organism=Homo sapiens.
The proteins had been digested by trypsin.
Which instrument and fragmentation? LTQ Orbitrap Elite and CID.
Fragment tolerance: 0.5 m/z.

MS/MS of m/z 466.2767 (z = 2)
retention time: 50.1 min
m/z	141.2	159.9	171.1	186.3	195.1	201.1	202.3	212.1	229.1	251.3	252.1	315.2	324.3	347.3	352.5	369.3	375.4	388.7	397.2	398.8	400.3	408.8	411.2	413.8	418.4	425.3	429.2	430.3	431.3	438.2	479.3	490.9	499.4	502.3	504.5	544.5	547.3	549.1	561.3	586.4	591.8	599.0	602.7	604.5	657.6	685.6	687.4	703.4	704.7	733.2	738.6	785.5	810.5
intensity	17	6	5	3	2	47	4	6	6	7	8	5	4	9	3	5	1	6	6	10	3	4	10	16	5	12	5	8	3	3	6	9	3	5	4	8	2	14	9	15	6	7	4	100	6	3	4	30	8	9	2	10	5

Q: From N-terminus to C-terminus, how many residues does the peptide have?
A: Length: 8 residues.

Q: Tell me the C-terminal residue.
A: Lysine, K.

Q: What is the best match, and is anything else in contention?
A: DLVSELKK (prob. 99%)

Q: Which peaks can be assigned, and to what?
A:
- 604.5: y5
- 201.1: a2
- 703.4: y6
- 586.4: y5-H2O
- 785.5: b7
- 544.5: b5
- 397.2: b4-H2O
- 657.6: b6
- 685.6: y6-H2O
- 499.4: y4-H2O